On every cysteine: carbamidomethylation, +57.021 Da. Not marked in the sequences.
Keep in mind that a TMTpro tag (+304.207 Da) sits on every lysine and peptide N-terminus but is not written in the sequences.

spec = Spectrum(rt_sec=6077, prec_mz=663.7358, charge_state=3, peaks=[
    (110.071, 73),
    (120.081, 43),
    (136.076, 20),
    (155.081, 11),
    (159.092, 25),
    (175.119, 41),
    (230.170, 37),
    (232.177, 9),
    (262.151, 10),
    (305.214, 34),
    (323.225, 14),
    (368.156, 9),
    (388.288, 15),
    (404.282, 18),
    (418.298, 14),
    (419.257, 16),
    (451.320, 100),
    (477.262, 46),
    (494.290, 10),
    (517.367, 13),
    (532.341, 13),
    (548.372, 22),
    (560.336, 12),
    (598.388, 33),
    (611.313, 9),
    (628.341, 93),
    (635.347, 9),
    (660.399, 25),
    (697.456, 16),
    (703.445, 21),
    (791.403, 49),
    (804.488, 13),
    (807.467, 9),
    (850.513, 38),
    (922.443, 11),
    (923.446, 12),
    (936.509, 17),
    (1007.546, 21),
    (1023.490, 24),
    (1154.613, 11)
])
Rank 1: VIWFHVVPAANK [very high]
Elemental formula: C84[13C]14H151N19[15N]4O20; Monoisotopic mass: 1988.1857 Da; Precursor mass error: -0.1 ppm; Cleavages seen: 7 of 11; From protein: Partitioning defective 3 homolog (Pard3, Q99NH2); Location: 352-363; Species: Mus musculus; Residues whose order the peaks leave open: P8-N11
Identified fragments: 110.071 Imm-H | 120.081 Imm-F | 159.092 Imm-W | 305.214 intact tag | 404.282 b1 | 451.320 y1 | 494.290 b5^2 | 517.367 b2 | 703.445 b3 | 804.488 y5 | 850.513 b4

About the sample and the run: Organism(s): Mus musculus. Sample conditions: material: chondrocytes; extract: total protein (unenriched); fraction: 06. Digestion: trypsin. Spectra from Orbitrap Fusion Lumos.